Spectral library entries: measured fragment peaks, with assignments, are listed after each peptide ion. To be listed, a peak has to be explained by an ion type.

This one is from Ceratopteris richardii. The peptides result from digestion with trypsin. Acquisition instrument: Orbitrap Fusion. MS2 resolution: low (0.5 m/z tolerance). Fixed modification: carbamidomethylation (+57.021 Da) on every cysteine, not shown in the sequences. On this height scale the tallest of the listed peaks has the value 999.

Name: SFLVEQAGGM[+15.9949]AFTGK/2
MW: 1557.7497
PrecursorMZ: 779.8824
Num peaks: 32
305.18 322 y3
348.17 232 b3
447.27 159 b4
452.34 242 y4
523.30 215 y5
558.33 104 b5-H2O
576.40 148 b5
606.31 180 y12++
662.79 368 y13++
670.31 198 y6
686.41 215 b6-H2O
704.36 211 b6
727.37 263 y7
771.09 999 prec-H2O++
814.40 111 b8-H2O
832.34 213 b8
855.49 643 y9
856.47 158 y9 iso1
889.43 316 b9
966.45 145 y10-NH3
983.53 537 y10
984.50 290 y10 iso1
1036.39 229 b10
1107.47 315 b11
1112.48 854 y11
1113.56 410 y11 iso1
1211.56 180 y12
1236.54 122 b12-H2O
1254.54 484 b12
1255.51 309 b12 iso1
1355.53 382 b13
1356.61 185 b13 iso1
Estimated probability: 99%

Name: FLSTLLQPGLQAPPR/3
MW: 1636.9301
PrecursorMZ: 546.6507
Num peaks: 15
284.50 74 y5++
369.10 248 y3
418.32 999 y8++
440.16 360 y4
441.12 79 y4 iso1
482.21 580 y9++
535.49 393 b10++
538.67 234 y10++
568.10 166 y5
599.85 142 b11++
635.42 342 b12++
675.27 381 b6
676.30 138 b6 iso1
803.28 233 b7
835.26 211 y8
Estimated probability: 99%